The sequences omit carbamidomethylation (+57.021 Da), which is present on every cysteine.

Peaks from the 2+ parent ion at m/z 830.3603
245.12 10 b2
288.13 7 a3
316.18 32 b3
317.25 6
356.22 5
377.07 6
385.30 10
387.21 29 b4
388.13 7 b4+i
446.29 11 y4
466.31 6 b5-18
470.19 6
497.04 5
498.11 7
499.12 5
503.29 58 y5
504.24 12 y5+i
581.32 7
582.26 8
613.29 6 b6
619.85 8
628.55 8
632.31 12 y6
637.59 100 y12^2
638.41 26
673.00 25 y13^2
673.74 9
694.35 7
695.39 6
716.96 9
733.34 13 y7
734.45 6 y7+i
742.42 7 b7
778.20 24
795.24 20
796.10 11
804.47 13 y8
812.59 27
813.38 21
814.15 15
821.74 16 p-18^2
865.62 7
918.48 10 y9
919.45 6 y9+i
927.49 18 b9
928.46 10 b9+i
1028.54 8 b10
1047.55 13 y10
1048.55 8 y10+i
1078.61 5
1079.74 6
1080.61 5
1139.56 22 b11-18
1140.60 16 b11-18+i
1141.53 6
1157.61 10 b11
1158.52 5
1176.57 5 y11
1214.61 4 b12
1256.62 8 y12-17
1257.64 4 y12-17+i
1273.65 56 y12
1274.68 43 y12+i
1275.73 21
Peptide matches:
1. FN[Ammonia-loss]AAPEENATEGPSDK	medium

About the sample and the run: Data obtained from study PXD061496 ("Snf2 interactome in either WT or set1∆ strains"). Material from Saccharomyces cerevisiae was analysed. Experimental condition: material: Snf2-GFP affinity purification; extract: GFP nanobody pull-down, in-gel trypsin digest. Protein cleavage by trypsin. The mass spectrometer used for acquisition was Orbitrap Fusion. Low-resolution MS/MS; allow 0.5 m/z on fragment masses.